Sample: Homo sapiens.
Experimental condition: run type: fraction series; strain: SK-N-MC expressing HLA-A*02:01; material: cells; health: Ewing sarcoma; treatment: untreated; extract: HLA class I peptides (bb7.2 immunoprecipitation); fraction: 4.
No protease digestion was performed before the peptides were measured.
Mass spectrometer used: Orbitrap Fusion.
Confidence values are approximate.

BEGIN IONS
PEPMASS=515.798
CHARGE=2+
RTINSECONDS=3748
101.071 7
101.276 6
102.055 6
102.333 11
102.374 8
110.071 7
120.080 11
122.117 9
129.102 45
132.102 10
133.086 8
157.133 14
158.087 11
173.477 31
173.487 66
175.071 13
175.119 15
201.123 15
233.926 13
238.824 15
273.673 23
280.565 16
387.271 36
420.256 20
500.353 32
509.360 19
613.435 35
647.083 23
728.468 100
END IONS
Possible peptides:
  SSQDLLVRL	almost certain, 99%
Modifications: none
Molecular formula: C44H79N13O15
Share of listed intensity explained: 41%
Cleavages seen: 6 of 8
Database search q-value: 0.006
Source protein: Zinc finger protein ZXDC (ZXDC, Q2QGD7)
Species: Homo sapiens
Observed mass: 1029.581 Da
Residues the ladder does not order: V7-R8
Interpreted peaks: y(1) (132.102) | y(3) (387.271) | y(4) (500.353) | y(5) (613.435) | y(6) (728.468) | b(2) (175.071) | y(7)-NH3++ (420.256) | immonium Q (101.071)